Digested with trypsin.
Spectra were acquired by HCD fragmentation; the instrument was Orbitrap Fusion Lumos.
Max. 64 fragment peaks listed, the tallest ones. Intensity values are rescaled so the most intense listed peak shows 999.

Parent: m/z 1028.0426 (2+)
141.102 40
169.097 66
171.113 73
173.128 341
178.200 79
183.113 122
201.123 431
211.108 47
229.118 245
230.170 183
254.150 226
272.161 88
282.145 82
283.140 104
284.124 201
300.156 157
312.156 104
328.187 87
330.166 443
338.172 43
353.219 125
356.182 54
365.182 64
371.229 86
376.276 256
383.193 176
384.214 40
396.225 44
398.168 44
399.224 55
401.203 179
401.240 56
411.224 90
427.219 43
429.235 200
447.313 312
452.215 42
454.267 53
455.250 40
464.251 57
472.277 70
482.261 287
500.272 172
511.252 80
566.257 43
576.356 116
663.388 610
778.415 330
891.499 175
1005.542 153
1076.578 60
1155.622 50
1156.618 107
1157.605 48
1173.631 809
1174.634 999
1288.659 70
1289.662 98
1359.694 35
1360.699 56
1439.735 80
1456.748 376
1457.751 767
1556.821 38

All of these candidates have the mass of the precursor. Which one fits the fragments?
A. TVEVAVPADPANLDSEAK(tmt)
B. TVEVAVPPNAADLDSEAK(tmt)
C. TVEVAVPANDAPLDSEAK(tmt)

Answer: A

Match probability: 0.99
Annotation: int(PA-CO) at 141.102; int(PA) at 169.097; int(VA) at 171.113; a2 at 173.128; b2-H2O at 183.113; b2 at 201.123; int(VE-H2O) at 211.108; int(VE) at 229.118; intact tag at 230.170; int(EVA-H2O) at 282.145; int(PAN) at 283.140; int(PAD) at 284.124; int(EVA) at 300.156; b3-H2O at 312.156; int(VEV) at 328.187; b3 at 330.166; y1 at 376.276; int(VPAD) at 383.193; int(PANL) at 396.225; int(DPAN) at 398.168; int(VEVA) at 399.224; a4 at 401.240; b4-H2O at 411.224; b4 at 429.235; y2 at 447.313; int(PADPA) at 452.215; a5 at 472.277; b5-H2O at 482.261; b5 at 500.272; int(PANLD) at 511.252; int(PADPAN) at 566.257; y3 at 576.356; y4 at 663.388; y5 at 778.415; y6 at 891.499; y7 at 1005.542; y8 at 1076.578; y9-H2O at 1155.622; y9 at 1173.631; y9 iso1 at 1174.634; y10 at 1288.659; y10 iso1 at 1289.662; y11 at 1359.694; y11 iso1 at 1360.699; y12-NH3 at 1439.735; y12 at 1456.748